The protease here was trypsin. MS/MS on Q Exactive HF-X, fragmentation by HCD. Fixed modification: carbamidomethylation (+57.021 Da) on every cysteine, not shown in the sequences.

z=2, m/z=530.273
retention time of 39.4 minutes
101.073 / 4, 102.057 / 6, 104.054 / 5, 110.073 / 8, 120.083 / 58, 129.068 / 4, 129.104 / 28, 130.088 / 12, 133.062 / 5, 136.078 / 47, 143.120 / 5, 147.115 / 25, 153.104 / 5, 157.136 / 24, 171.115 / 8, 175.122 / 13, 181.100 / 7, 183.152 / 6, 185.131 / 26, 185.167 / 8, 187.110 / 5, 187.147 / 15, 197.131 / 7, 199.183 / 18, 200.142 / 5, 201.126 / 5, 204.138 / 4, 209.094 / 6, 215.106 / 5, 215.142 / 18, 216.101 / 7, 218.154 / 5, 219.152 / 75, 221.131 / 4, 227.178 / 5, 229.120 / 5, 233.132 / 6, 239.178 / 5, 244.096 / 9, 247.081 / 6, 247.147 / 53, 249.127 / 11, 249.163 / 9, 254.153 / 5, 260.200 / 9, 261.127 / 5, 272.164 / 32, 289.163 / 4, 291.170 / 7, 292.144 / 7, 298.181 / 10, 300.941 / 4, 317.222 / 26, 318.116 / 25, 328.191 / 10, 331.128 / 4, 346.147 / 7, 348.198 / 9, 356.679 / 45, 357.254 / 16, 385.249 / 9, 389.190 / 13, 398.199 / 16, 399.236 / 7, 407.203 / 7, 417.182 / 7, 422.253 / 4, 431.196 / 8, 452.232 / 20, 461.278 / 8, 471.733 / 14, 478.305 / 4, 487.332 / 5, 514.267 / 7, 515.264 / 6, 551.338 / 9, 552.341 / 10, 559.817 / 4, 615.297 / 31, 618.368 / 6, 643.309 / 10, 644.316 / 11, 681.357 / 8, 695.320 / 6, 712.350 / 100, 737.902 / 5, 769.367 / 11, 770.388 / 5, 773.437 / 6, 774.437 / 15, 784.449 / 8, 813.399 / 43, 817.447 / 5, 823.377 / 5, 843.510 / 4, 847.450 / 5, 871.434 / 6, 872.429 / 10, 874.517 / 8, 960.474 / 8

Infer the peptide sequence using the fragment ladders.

The precursor appears at m/z 530.273 with charge 2+; its neutral mass is 1058.531 Da.

From the C-terminus, the y series, with water plus one proton (19.018) as its origin:
y1 175.122: +156.104 = R
y2 289.163: +114.041 = N
y3 452.232: +163.069 = Y
y4 615.297: +163.065 = Y
y5 712.350: +97.053 = P
y6 813.399: +101.049 = T
y7 960.474: +147.075 = F
Remaining mass between the last y ion and MH+: 99.06 = V

b ions in order from the N-terminus, measured from a proton (1.007):
b2 247.147: +246.140 = possibly F + V
b3 348.198: +101.051 = T

Peptide matched to the spectrum: VFTPYYNR, computed mass 1058.519 Da.

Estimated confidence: almost certain
Explained peaks: {"imm(F)": 120.08, "imm(Y)": 136.08, "y1": 175.12, "a2": 219.15, "internal FT-CO": 221.13, "internal PY-CO": 233.13, "b2": 247.15, "internal FT": 249.13, "internal PY": 261.13, "y2": 289.16, "b3": 348.20, "y5++": 356.68, "y6-H2O++": 398.20, "y6++": 407.20, "y3": 452.23, "y7-H2O++": 471.73, "y4": 615.30, "y5-NH3": 695.32, "y5": 712.35, "y6": 813.40, "y7": 960.47}